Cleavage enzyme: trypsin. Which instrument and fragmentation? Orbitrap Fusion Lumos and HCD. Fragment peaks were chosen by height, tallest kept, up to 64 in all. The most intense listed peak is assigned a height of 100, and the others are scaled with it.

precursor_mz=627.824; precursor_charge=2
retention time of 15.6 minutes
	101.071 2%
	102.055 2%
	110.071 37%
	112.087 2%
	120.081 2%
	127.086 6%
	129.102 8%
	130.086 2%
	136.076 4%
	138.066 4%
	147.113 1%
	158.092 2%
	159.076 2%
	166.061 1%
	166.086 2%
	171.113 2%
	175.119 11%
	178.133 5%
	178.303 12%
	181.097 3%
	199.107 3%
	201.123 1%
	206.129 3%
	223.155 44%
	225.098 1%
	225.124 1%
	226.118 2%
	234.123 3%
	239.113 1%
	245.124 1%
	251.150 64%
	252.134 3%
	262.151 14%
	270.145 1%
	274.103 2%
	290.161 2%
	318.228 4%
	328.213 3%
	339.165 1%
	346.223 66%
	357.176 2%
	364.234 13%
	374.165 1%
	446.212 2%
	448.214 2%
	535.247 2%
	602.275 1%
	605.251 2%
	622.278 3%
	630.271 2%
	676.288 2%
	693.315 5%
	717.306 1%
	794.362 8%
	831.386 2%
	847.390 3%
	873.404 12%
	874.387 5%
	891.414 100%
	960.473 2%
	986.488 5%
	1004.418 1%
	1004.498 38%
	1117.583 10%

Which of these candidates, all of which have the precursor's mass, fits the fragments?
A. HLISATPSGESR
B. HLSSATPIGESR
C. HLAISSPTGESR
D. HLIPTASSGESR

D, that is, HLIPTASSGESR. Count the b and y ions that match: 10 for A, 6 for B, 6 for C and 13 for D.

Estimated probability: 0.99
Matched peaks:
imm E 102.055
imm H 110.071
imm R-NH3 112.087
y1-NH3 158.092
internal-AS 159.076
internal-PT-CO 171.113
y1 175.119
internal-PT-H2O 181.097
internal-PT 199.107
a2 223.155
y2-NH3 245.124
b2 251.150
internal-PTA-H2O 252.134
y2 262.151
internal-PTA 270.145
internal-SGE 274.103
b3-H2O 346.223
internal-PTAS 357.176
b3 364.234
y3-NH3 374.165
y9++ 446.212
y4 448.214
y5 535.247
y6-NH3 605.251
y6 622.278
y7-NH3 676.288
y7 693.315
y8 794.362
y9-H2O 873.404
y9-NH3 874.387
y9 891.414
y10-H2O 986.488
y10 1004.498
y11 1117.583